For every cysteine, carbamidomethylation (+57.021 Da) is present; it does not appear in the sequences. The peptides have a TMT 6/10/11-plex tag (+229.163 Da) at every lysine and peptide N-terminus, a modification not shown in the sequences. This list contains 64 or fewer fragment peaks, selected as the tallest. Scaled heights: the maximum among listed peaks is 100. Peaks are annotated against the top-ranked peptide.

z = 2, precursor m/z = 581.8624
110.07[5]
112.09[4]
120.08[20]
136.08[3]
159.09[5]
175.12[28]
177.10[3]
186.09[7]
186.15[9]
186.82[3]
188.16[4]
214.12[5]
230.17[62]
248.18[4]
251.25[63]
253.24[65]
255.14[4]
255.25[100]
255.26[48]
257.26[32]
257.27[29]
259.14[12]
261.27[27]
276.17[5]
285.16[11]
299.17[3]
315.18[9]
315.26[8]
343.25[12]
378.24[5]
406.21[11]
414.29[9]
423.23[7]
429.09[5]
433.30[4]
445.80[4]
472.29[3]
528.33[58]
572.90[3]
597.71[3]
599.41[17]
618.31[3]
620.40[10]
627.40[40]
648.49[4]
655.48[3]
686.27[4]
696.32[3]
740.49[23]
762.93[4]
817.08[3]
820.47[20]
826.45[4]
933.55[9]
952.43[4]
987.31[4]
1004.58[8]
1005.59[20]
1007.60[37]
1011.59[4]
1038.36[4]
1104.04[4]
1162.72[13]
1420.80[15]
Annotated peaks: 112.09 is R-NH3 immonium | 120.08 is F immonium | 175.12 is y1 | 230.17 is intact tag | 259.14 is y2-NH3 | 276.17 is y2 | 285.16 is int ANV | 315.26 is a1 | 343.25 is b1 | 406.21 is y3-NH3 | 414.29 is b2 | 423.23 is y3 | 528.33 is b3 | 599.41 is a4 | 627.40 is b4 | 740.49 is b5 | 820.47 is y7 | 1162.72 is p
Likeliest peptide: LANVLFTR
Certainty: 99%
Molecular formula: C51[13C]4H92N13[15N]O13; Error: +2.5 ppm; Intensity explained: 37%; Bond coverage: 7 of 7; Residues the ladder does not order: none

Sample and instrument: The sample was obtained from Cyprinodon variegatus. The sample was digested using trypsin. The peptides were measured on LTQ Orbitrap Elite.